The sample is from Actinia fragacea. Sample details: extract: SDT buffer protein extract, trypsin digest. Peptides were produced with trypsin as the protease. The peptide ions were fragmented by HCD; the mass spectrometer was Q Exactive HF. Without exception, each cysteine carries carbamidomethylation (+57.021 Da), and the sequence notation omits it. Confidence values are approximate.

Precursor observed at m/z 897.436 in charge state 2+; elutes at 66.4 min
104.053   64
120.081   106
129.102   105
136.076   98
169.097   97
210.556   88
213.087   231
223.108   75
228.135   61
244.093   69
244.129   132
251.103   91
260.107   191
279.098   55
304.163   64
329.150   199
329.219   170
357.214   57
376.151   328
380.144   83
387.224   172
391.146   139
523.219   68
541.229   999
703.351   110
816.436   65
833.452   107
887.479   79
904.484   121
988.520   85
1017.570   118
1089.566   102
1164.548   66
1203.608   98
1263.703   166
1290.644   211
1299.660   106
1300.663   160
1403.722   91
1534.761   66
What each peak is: 703.351 (y6) | 816.436 (y7 +I) | 887.479 (y8 +A) | 988.520 (y9 +T) | 1089.566 (y10 +T) | 1203.608 (y11 +N) | 1290.644 (y12 +S) | 1403.722 (y13 +L) | 1534.761 (y14 +M) | 260.107 (b2 +VC) | 391.146 (b3 +M) | 357.214 (int TAIA) | 387.224 (int TTAI) | 104.053 (imm M)
Putative peptide: VCMLSNTTAIAEAWAR
Confidence: 0.99
Modifications: only the fixed ones; Molecular formula: C76H124N22O24S2; Theoretical neutral mass: 1792.8600 Da; Matched intensity: 28%; Observed mass: 1792.857 Da; Order not fixed by the main ion series: V1-C2, A11-R16